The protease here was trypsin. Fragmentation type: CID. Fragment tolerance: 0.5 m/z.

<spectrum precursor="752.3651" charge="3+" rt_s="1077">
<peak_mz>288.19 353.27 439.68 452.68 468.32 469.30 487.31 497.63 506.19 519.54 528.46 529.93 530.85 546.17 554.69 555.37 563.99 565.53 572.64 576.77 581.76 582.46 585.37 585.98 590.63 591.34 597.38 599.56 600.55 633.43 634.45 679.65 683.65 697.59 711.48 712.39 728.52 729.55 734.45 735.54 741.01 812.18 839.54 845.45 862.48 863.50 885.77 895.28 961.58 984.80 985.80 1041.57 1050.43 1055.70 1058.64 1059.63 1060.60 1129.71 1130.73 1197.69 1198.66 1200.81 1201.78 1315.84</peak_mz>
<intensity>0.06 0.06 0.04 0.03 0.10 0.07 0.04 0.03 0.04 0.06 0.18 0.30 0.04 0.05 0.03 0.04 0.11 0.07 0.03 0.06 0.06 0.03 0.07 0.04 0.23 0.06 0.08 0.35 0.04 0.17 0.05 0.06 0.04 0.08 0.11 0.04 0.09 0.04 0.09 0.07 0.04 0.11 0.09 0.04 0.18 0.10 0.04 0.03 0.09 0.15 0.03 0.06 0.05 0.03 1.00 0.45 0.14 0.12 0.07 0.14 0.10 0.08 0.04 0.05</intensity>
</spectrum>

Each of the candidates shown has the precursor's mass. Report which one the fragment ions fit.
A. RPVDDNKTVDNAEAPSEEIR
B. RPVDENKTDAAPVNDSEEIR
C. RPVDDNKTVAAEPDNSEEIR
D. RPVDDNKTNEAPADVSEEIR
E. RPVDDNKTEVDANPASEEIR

RPVDENKTDAAPVNDSEEIR, listed as B. For the b and y ions, the match counts are 9 for A, 26 for B, 10 for C, 10 for D and 13 for E.

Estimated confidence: 0.99
Interpreted peaks:
353.27	b3
468.32	b4
528.46	b9^2+ or y4-H2O
529.93	y9^2+
563.99	b10^2+
565.53	y10^2+
590.63	b11-H2O^2+
597.38	b5
599.56	b11^2+
633.43	y5
634.45	y5 iso1
697.59	b13^2+
711.48	b6
712.39	b6 iso1
812.18	b15^2+
839.54	b7
845.45	y7-NH3
862.48	y7
863.50	y7 iso1
961.58	y8
984.80	b18^2+
1055.70	b9
1058.64	y9
1059.63	y9 iso1
1129.71	y10
1130.73	y10 iso1
1197.69	b11
1198.66	b11 iso1
1200.81	y11
1201.78	y11 iso1
1315.84	y12